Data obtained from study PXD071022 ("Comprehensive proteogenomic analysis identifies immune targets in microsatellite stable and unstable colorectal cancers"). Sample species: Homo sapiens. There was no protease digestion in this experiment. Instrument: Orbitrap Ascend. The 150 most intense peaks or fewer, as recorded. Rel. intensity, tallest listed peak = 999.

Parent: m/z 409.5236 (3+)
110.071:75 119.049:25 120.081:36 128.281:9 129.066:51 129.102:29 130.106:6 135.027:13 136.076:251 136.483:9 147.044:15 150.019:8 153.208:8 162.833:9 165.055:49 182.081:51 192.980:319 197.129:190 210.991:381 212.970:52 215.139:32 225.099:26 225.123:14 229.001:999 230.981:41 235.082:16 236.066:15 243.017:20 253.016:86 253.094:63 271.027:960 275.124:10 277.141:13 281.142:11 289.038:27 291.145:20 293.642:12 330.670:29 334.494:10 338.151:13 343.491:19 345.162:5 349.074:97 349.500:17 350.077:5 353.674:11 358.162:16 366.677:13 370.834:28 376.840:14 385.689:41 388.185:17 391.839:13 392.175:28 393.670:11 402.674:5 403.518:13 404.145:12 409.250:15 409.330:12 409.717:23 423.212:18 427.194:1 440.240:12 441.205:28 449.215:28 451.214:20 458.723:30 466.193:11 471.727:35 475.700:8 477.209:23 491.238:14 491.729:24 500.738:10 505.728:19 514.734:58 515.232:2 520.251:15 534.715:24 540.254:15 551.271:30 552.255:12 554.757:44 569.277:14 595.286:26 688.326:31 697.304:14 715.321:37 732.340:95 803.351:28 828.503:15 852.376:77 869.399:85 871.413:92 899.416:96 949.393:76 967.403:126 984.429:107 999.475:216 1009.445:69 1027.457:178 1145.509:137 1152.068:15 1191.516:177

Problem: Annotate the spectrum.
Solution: y1 +Y (182.081) | y4 +REQ (595.286) | y5 +H (732.340) | y5++ (366.677) | y6 +H (869.399) | y7 +D (984.429) | b3 +EID (358.162) | y5-NH3 (715.321) | y6-NH3 (852.376) | y7-NH3 (967.403) | y8-H2O++ (540.254) | b2-H2O (225.123) | b4-H2O (477.209) | b6-H2O++ (385.689) | b7-H2O (899.416) | b8-H2O (1027.457) | b8-NH3++ (514.734) | a2 (215.139) | precursor-H2O+++ (403.518) | internal HRE (423.212) | internal HREQ (551.271) | H immonium (110.071) | Y immonium (136.076) | b8-NH3++ isotope (515.232)

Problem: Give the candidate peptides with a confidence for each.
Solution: EIDHHREQY [high]

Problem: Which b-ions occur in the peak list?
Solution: b3.

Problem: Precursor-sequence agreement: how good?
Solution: Calculated m/z: 409.5231; error: +1.1 ppm.